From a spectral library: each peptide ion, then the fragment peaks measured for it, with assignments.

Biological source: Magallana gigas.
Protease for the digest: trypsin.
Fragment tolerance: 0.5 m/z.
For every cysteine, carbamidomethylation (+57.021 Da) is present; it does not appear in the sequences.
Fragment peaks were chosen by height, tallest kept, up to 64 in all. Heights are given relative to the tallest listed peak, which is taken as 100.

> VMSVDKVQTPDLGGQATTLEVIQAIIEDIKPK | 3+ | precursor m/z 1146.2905
660.53 9 b6+
729.52 12 y6+
741.50 14 b7-H2O+
758.20 10
759.42 42 b7+
805.05 17 b16-H2O++ or y14++
842.50 22 y7+
887.52 24 b8+
888.51 10 b8+ isotope
905.81 11
906.64 19
955.51 35 y8+
956.57 14 y8+ isotope
969.18 18
969.92 9
970.60 9 b9-H2O+
971.45 10 b19++ or b9-NH3+
988.53 48 b9+
989.57 24 b9+ isotope
1026.70 28 y9+
1027.67 24
1036.41 16 b20++
1063.17 9
1068.28 12
1069.79 21 y30+++
1076.43 13
1083.63 15
1084.59 10
1085.66 10
1110.55 10
1119.28 31 y21++
1120.37 14
1155.70 11
1225.44 100 y23++
1226.38 44
1233.50 9
1241.82 16 b24++
1267.64 53 y11+
1268.81 25 y11+ isotope
1269.93 9
1275.87 40 y24++
1276.71 24
1290.30 10
1313.67 15 b12+
1331.06 22
1332.08 54
1339.94 31 y25++
1340.91 14
1366.71 25 y12+
1389.39 39 y26++
1390.22 31
1419.58 12 b27++
1453.47 11 y27++
1477.32 10
1495.86 21 y13+
1496.99 12 y13+ isotope
1511.27 13 y28++
1524.76 22
1533.38 14 b29++
1597.87 10
1609.02 14 y14+
1609.88 20
1710.00 12 y15+
1711.02 16
How sure: 0.99

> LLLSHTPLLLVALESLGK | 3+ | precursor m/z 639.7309
317.35 7 y3+
404.38 26 y4+
408.95 11 y8++
432.33 8
465.51 11 y9++
495.02 26 b9++
530.38 13
533.37 40 y5+
534.40 11 y5+ isotope
537.50 13
544.55 25
545.46 7
551.55 69 b10++
552.50 6
580.07 52
587.13 36
590.81 8
591.79 11
594.68 13
601.15 100 b11++
602.01 10
612.48 7
613.81 6
618.03 9 y12-H2O++
619.05 9
621.33 9
622.52 26
625.27 6
627.64 30
628.52 13
631.03 13
646.44 30 y6+
647.50 9
671.21 22
671.89 8
693.24 38 b13++
700.85 9
708.18 11
709.04 7
717.49 78 y7+
718.50 22 y7+ isotope
738.04 7
757.77 46 b14++
758.64 10
762.61 7 b7+
777.42 11
792.25 17 b15-H2O++
799.82 6
801.25 26 b15++
816.53 35 y8+
817.56 12 y8+ isotope
835.30 10
843.61 8
848.80 36 b16-H2O++
849.64 7
857.71 19 b16++
858.72 9
886.23 21 b17++
891.54 12
929.79 8 y9+
988.63 12 b9+
989.60 9 b9+ isotope
1101.83 7 b10+
1158.80 7
How sure: 0.99

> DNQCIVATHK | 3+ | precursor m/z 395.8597
195.31 3
212.25 3
213.41 4
229.13 6
230.37 5
274.54 3
278.62 6
288.46 3
293.69 3
302.43 3
332.17 4
335.04 6
336.37 3
343.44 3
352.19 4
357.82 5
358.45 4
361.18 4
363.22 3
365.01 9
366.24 4
368.33 3
369.42 4
370.08 3
370.71 10
371.84 9
372.52 5
373.27 5
374.28 3
375.37 4
376.67 4
377.98 9
378.90 43
380.73 7
381.66 3
383.99 17
384.67 100
386.90 38
387.51 28
414.87 8 y7++
415.50 5
426.46 8
438.36 3
450.20 4
456.42 18 y4+
457.40 4 y4+ isotope
470.19 24
471.06 7
479.01 38 y8++
479.85 3
489.54 3
501.38 3
518.39 5
520.49 3
527.51 5
532.54 15
533.37 4
535.71 3
536.50 3
540.99 22
541.88 5
555.37 6 y5+
567.57 3
631.28 6 b5+
How sure: 0.98

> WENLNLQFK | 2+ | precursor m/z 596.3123
170.14 1
216.12 2
225.13 2
253.06 2
271.22 1
278.19 3
288.23 2
294.24 4 y2+
299.19 4 b2-NH3+
316.19 11 b2+
317.26 1
404.39 1
405.41 1
422.26 4 y3+
423.27 1 y3+ isotope
430.27 2 b3+
515.33 2
526.32 1
535.36 4 y4+
536.38 2
543.26 3 b4+
545.95 1
560.55 2
564.20 1
565.23 1
566.33 1
570.51 1
571.27 1
573.72 1
574.38 1
579.05 28
579.82 6
583.58 1
584.71 1
587.07 36 prec-H2O++
587.98 100
588.86 1
640.35 2
649.43 12 y5+
650.44 3 y5+ isotope
657.30 2
706.71 2
707.55 2
718.80 1
753.29 3
754.49 1
762.50 6 y6+
763.52 3 y6+ isotope
770.50 2 b6+
812.61 2
813.59 2
876.52 34 y7+
877.54 16 y7+ isotope
881.28 3
882.39 1
898.54 2 b7+
913.56 4
914.52 2
1005.53 4 y8+
1006.52 2 y8+ isotope
1016.58 2
1027.34 1
1028.57 2
1045.52 1
How sure: 0.99